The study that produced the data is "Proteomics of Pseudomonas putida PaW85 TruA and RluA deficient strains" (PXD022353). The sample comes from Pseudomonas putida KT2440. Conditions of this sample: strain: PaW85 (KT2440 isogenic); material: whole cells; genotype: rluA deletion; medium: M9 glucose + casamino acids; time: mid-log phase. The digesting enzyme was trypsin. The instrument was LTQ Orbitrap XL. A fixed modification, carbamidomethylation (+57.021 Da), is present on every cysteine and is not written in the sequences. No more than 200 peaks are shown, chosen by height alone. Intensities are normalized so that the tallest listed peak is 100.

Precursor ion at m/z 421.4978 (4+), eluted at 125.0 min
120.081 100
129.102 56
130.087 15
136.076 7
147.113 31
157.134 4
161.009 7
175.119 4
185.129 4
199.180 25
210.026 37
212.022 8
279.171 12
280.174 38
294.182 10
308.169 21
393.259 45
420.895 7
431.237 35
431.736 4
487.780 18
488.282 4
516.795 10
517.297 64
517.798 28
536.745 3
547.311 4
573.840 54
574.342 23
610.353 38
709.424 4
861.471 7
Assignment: KPELAAVIADKADLTK [90%]
Formula: C75H131N19O24
Precursor error: +0.4 ppm
Bonds covered: 5 of 15
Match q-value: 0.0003
From protein: DNA-binding protein HU-alpha (hupA, Q88C70)
Protein positions: 3-18
Species: Pseudomonas putida
Precursor neutral mass: 1681.962 Da
Residues the ladder does not order: K1-A6, A9-K11, A12-T15
Labelled peaks: 129.102 -> y1-H2O | 130.087 -> y1-NH3 | 147.113 -> y1 | 431.237 -> y8++ | 431.736 -> y8++ 13C | 487.780 -> y9++ | 488.282 -> y9++ 13C | 547.311 -> y5 | 610.353 -> b6 | 709.424 -> b7 | 861.471 -> y8